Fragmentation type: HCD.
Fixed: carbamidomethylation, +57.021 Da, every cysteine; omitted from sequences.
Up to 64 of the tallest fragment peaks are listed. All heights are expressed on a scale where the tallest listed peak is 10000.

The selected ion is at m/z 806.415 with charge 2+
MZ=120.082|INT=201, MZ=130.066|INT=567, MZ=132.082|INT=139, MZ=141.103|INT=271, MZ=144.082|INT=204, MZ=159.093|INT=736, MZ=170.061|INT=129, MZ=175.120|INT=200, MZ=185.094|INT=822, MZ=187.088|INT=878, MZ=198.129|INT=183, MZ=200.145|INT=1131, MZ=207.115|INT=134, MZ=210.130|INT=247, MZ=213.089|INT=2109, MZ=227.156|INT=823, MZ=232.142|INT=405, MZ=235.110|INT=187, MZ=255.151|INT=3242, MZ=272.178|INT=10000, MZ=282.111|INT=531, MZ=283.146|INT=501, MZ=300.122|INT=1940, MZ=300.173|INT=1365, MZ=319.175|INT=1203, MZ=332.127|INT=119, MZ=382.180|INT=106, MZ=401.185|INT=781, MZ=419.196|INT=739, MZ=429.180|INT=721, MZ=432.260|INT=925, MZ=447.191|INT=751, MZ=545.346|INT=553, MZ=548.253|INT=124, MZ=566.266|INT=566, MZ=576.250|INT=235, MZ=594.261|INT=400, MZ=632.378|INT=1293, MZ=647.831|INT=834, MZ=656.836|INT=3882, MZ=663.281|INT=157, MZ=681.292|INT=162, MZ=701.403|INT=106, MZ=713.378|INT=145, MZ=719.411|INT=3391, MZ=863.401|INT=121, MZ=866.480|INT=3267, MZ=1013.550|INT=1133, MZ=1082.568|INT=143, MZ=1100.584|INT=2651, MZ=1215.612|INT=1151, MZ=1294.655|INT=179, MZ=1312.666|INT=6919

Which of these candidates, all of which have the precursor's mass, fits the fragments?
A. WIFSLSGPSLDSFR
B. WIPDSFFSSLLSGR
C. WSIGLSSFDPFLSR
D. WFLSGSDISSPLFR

Select B (WIPDSFFSSLLSGR). Series b and y, matched ions: 5 for A, 15 for B, 2 for C and 2 for D.

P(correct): 99%
What each peak is: Imm-F 120.082, Imm-W 159.093, y1 175.120, internal PD-CO 185.094, internal SF-CO 207.115, internal PD 213.089, y2 232.142, internal SF 235.110, a2 272.178, internal PDS-H2O 282.111, internal PDS 300.122, b2 300.173, y3 319.175, internal SFF 382.180, y4 432.260, internal PDSF 447.191, y5 545.346, internal PDSFF 594.261, y6 632.378, y12-H2O²⁺ 647.831, y12²⁺ 656.836, internal PDSFFS 681.292, y7-H2O 701.403, y13²⁺ 713.378, y7 719.411, y8 866.480, y9 1013.550, y10-H2O 1082.568, y10 1100.584, y11 1215.612, y12-H2O 1294.655, y12 1312.666